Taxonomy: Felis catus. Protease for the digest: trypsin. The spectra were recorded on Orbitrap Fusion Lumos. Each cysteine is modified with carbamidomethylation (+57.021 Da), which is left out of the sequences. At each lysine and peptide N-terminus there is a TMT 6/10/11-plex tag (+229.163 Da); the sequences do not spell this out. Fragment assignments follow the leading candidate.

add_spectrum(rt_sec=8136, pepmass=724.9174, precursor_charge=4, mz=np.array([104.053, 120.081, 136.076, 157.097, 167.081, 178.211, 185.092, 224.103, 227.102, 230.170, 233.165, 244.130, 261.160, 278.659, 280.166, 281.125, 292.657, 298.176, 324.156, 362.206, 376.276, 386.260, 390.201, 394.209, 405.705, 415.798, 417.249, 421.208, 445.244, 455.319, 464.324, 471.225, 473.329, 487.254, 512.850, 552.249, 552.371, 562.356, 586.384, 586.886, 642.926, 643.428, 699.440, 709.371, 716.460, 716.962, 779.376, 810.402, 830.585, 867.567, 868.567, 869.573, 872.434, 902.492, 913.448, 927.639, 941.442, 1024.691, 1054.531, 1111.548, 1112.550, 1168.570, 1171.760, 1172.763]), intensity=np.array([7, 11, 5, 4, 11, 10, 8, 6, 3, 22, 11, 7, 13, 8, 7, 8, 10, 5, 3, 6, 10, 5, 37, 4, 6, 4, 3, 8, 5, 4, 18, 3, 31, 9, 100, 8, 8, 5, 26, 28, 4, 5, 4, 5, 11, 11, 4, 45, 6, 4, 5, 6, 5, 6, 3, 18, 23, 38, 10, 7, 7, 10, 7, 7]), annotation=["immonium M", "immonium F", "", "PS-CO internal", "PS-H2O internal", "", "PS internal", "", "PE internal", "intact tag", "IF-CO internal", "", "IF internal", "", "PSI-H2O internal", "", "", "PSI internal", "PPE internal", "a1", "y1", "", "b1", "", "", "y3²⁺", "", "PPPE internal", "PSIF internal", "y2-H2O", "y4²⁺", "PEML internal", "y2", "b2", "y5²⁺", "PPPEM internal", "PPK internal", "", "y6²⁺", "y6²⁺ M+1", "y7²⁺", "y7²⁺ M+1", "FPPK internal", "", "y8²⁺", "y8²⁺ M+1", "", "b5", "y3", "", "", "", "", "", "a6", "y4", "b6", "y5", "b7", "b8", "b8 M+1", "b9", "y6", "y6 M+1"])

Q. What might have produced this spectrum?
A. CPPPEMLGGPSIFIFPPKPK
Assignment confidence: confident, 99%

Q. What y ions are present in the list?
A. y1, y2, y3, y4, y5, y6, y7 and y8.

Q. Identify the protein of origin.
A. Ig-like domain-containing protein (A0ABI7Y1J8), residues 251 to 270 (not unique: other genes encoding it, 14).